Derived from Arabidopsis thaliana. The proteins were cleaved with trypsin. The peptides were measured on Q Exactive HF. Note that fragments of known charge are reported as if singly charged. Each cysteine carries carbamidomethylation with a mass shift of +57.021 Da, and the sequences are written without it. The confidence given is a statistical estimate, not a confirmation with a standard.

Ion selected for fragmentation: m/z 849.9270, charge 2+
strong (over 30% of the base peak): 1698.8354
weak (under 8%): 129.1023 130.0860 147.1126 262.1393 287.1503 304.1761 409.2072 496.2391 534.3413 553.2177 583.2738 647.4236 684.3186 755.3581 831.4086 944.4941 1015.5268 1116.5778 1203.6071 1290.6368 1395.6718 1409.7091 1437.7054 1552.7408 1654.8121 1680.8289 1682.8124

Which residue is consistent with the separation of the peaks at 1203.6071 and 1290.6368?
They sit 87.0297 apart, and that matches serine (S) (residue mass 87.0320).

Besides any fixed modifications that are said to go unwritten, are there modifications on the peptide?
No modifications to list.

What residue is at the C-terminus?
Lysine, i.e. K.

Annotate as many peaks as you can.
y1 +K = 147.1126; y2 +D = 262.1393; y3 +F = 409.2072; y4 +S = 496.2391; y5 +S = 583.2738; y6 +T = 684.3186; y7 +A = 755.3581; y13 = 1395.6718; b2 +FR = 304.1761; b7 = 831.4086; b8 +L = 944.4941; b9 +A = 1015.5268; b10 +T = 1116.5778; b11 +S = 1203.6071; b12 +S = 1290.6368; b13 +F = 1437.7054; b14 +D = 1552.7408; y1-H2O = 129.1023; y1-NH3 = 130.0860; b2-NH3 = 287.1503; a13 = 1409.7091; parent = 1698.8354

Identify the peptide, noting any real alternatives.
1) FRPNSTQLATSSFDK (confidence 99%)

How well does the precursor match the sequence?
By calculation the m/z is 849.9259, which means an error of +1.3 ppm.

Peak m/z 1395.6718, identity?
mz=1395.6718; ion=y13; description=the last 13 residues (PNSTQLATSSFDK), charge 1+

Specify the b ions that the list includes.
b2, b7, b8, b9, b10, b11, b12, b13 and b14.

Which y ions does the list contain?
y1, y2, y3, y4, y5, y6, y7 and y13.